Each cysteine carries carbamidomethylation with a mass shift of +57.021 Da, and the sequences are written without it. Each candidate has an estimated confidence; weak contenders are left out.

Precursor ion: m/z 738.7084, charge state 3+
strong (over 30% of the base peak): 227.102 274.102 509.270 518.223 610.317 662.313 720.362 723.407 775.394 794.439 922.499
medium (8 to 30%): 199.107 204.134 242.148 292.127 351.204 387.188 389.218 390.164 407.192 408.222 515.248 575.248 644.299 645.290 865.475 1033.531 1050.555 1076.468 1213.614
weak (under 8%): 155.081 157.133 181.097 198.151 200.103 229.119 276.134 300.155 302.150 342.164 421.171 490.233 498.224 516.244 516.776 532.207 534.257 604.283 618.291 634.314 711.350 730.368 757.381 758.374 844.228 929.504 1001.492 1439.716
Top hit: SGELQFIPEYQGAAITTGFGK
Estimated probability: 0.99
Modifications: none
Molecular formula: C101H152N24O32
Bond coverage: 16 of 20
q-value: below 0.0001
Protein: Glycine/betaine ABC transporter periplasmic protein (RAM_02250, A0A9R0NQU1)
Residues whose order the peaks leave open: S1-E3, P8-E9, G20-K21
Peaks accounted for:
  199.11 internal PE-CO
  200.10 internal GAA
  204.13 y2
  227.10 internal PE
  242.15 internal LQ
  274.10 b3
  276.13 internal QF
  292.13 internal YQ
  300.16 internal GEL
  351.20 y3
  387.19 b4
  389.22 internal LQF
  390.16 internal PEY
  407.19 internal TTGF
  408.22 y4
  421.17 internal EYQ
  498.22 b5-NH3
  509.27 y5
  515.25 b5
  516.78 y11-H2O++
  518.22 internal PEYQ
  575.25 internal PEYQG
  610.32 y6
  634.31 a6
  644.30 b6-H2O
  645.29 b6-NH3
  662.31 b6
  711.35 y14-H2O++
  720.36 y14++
  723.41 y7
  757.38 b7-H2O
  758.37 b7-NH3
  775.39 b7
  794.44 y8
  865.48 y9
  922.50 y10
  1001.49 b9
  1033.53 y11-NH3
  1050.56 y11
  1213.61 y12
  1439.72 y14

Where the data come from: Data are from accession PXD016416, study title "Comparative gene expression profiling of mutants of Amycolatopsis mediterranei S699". Sampled organism(s): Amycolatopsis mediterranei S699. Recorded for this sample: material: cells. Digested with trypsin. MS used: Q Exactive.